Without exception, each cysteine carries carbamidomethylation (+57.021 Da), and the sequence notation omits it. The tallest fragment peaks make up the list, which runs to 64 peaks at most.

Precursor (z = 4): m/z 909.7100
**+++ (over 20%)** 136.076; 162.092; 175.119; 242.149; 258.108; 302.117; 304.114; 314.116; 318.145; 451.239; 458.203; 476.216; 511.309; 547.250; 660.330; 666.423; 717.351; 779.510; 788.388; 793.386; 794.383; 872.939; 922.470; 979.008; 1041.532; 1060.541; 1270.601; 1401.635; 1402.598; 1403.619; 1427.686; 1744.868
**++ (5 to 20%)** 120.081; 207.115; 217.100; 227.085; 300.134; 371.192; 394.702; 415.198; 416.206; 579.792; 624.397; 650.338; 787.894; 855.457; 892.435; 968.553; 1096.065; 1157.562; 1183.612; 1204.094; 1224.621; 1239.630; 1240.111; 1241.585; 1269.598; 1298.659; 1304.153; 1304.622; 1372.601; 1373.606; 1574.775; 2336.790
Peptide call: [Acetyl]-FQSAAIGALQEASEAYLVGLFEDTNLCAIHAKR
Estimated probability: 85%
Mods: acetylation on the N-terminus
Chemical formula: C161H251N43O51S
Precursor mass error: +0.5 ppm
Bonds covered: 22 of 32
Precursor neutral mass: 3634.811 Da
Stretches of unproven order: F1-Q2, S3-A4, L9-Q10, S13-E14, G19-L20, D23-N25, C27-A28, H30-K32
What each peak is:
- F immonium, 120.081
- Y immonium, 136.076
- a1+, 162.092
- y1+, 175.119
- int. LQ, 242.149
- int. QE, 258.108
- b2-H2O+, 300.134
- b2+, 318.145
- int. LQE, 371.192
- b4-H2O+, 458.203
- b4+, 476.216
- y4+, 511.309
- b5+, 547.250
- y5+, 624.397
- b6+, 660.330
- b7+, 717.351
- y13++, 787.894
- b8+, 788.388
- y7+, 855.457
- y15++, 872.939
- y16++, 922.470
- y8+, 968.553
- y17++, 979.008
- y18++, 1060.541
- y19++, 1096.065
- y21++, 1204.094
- y22++, 1239.630
- y11+, 1298.659
- y23++, 1304.153
- y12+, 1427.686
- y13+, 1574.775
- y15+, 1744.868

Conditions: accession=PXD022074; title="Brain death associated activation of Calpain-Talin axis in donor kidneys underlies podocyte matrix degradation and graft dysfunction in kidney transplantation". Sample origin: Homo sapiens. Recorded for this sample: run type: fraction series; material: kidney cortex biopsy, pooled; fraction: gel slice 22. Proteolysis: trypsin. Spectra from Q Exactive HF.